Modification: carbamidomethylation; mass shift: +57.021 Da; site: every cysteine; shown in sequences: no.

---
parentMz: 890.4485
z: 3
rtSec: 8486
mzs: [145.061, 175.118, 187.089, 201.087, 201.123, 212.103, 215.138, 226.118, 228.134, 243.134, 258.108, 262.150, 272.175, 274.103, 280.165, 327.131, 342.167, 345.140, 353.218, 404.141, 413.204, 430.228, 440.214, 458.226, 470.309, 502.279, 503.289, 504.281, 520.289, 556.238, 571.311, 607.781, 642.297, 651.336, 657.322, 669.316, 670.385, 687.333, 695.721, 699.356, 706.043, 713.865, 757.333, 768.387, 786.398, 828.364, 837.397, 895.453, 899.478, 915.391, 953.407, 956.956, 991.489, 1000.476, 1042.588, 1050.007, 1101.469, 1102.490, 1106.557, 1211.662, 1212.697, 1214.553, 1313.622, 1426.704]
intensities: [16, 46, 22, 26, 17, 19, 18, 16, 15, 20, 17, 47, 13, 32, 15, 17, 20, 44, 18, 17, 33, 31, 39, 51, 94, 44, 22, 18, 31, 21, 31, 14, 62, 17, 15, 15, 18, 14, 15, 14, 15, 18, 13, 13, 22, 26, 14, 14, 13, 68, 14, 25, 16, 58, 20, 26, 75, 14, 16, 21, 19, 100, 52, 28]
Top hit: SGEALLVSGGSDGLLVLWSADHGADSR, probability 99%
Chemical formula: C114H181N33O41; Theoretical neutral mass: 2668.3093 Da; Mass error: +5.4 ppm; Share of listed intensity explained: 58%; Bond coverage: 17 of 26; Termini: one end was not made by the enzyme
Matched peaks:
145.061: b(2)
175.118: y(1)
201.087: internal EA
258.108: internal GEA
262.150: y(2)
274.103: b(3)
327.131: b(4)-H2O
345.140: b(4)
430.228: a(5)
440.214: b(5)-H2O
458.226: b(5)
571.311: b(6)
607.781: y(11)²⁺
642.297: y(6)
657.322: y(12)²⁺
670.385: b(7)
713.865: y(13)²⁺
757.333: y(7)
828.364: y(8)
915.391: y(9)
956.956: y(19)²⁺
1000.476: y(20)²⁺
1050.007: y(21)²⁺
1101.469: y(10)
1106.557: y(22)²⁺
1214.553: y(11)
1313.622: y(12)
1426.704: y(13)

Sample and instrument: Taxon: Arabidopsis thaliana. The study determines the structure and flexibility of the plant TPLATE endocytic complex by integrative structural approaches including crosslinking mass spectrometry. Peptides were generated by digestion with trypsin.